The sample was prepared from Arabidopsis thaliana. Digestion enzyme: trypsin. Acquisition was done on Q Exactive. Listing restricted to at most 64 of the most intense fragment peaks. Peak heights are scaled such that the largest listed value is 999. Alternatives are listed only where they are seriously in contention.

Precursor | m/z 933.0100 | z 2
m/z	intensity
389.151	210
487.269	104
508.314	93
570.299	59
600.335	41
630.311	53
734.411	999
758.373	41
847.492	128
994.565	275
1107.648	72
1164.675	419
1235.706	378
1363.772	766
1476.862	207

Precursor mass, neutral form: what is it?
Using (m/z − 1.00728) × 2, the mass is 1864.005 Da.

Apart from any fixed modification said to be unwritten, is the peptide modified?
None.

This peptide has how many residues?
Residues: 17.

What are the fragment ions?
y4 508.314
y6 +PE 734.411
y7 +I 847.492
y8 +F 994.565
y9 +I 1107.648
y10 +G 1164.675
y11 +A 1235.706
y13 +GA 1363.772
y14 +L 1476.862
b6 630.311
b8 +AG 758.373

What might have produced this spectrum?
WAMLGAAGIFIPEFLTK
Confidence: firm
Could also be: none found

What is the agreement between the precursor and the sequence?
Error +5.2 ppm vs. calculated m/z 933.0051.